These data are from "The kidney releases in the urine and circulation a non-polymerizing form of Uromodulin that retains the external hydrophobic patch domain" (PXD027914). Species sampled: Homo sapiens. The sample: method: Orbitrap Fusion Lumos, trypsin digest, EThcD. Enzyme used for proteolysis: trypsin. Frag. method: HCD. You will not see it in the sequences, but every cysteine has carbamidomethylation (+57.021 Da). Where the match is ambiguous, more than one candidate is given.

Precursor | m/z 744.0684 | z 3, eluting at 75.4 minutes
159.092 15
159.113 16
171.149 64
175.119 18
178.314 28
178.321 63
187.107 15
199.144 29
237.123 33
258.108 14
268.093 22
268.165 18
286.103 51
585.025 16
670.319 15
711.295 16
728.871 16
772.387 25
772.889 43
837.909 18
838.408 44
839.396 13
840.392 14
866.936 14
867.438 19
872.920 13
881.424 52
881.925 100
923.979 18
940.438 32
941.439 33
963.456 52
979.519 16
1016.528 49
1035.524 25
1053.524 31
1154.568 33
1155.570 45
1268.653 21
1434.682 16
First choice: VVSVLTVVHQDW[+15.9949]LNGKEYK
ID confidence: 25%
Close rivals: anything else (prob. 75%)
Peak identities: [(1053.524, "y8+"), (866.936, "y14++"), (1016.528, "y17++"), (199.144, "b2+"), (1035.524, "y8-H2O+"), (268.165, "b3-H2O+"), (171.149, "a2+"), (159.092, "immonium W"), (867.438, "y14++ iso1")]